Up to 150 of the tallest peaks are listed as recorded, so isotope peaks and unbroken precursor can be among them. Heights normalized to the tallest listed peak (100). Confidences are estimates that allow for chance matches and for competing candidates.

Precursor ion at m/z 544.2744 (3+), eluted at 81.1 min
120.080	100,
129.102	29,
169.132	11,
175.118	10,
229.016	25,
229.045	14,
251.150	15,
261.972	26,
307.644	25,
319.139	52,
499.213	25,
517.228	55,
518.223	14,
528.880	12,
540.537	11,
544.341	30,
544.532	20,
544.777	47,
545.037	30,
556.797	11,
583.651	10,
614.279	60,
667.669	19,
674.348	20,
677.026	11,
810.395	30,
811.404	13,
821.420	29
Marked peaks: y2 319.139 | y5 674.348 | y6 821.420 | b5 517.228 | b6 614.279 | b6^2 307.644 | b8 810.395 | b5-H2O 499.213 | IH internal 251.150 | Imm-F 120.080 | b8 M+1 811.404
Putative IDs:
1) KGSDEPPVFLEIHY, 90%
Molecular formula: C76H111N17O23; Monoisotopic mass: 1629.8039 Da; Explained intensity: 56%; Bonds covered: 5 of 13; From protein: Cytosol aminopeptidase (LAP3, P28838); Precursor neutral mass: 1629.801 Da

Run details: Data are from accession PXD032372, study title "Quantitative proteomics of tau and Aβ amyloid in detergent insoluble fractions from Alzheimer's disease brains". The sample under study is from Homo sapiens. Recorded for this sample: material: frontal cortex; clinical group: Alzheimer's disease. Digestion: Lys-N. Spectra were acquired by HCD fragmentation; the instrument was Orbitrap Eclipse.